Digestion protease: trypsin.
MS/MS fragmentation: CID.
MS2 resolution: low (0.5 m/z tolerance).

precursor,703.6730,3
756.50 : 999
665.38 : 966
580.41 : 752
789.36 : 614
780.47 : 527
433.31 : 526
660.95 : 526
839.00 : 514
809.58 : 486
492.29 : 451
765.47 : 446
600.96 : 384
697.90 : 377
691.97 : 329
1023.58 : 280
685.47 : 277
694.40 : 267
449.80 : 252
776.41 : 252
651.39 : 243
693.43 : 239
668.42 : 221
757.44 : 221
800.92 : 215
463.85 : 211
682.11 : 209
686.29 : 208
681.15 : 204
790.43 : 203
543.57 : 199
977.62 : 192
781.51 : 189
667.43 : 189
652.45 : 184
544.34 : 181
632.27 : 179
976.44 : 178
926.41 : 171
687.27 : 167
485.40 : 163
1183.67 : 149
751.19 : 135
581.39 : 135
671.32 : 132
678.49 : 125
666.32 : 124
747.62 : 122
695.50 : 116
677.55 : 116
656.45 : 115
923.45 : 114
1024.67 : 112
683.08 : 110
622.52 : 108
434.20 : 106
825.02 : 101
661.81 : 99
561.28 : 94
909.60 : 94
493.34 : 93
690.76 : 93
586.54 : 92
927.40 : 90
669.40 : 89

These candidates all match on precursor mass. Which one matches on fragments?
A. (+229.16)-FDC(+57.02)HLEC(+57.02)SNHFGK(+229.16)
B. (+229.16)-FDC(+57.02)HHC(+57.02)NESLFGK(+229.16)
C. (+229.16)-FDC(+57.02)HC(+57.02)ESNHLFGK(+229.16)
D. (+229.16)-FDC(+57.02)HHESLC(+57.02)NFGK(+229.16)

B, sequence (+229.16)-FDC(+57.02)HHC(+57.02)NESLFGK(+229.16).

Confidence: 99%
Interpreted peaks:
433.31 y2
580.41 y3
693.43 y4
780.47 y5
909.60 y6
1023.58 y7
1183.67 y8
660.95 y9^2
809.58 y11^2
492.29 b2
789.36 b4
926.41 b5
463.85 b5^2
600.96 b7^2
665.38 b8^2
765.47 b10^2
839.00 b11^2
656.45 b8-H2O^2
756.50 b10-H2O^2
697.90 prec-H2O^3
434.20 y2 13C
493.34 b2 13C
581.39 y3 13C
781.51 y5 13C
790.43 b4 13C
927.40 b5 13C
1024.67 y7 13C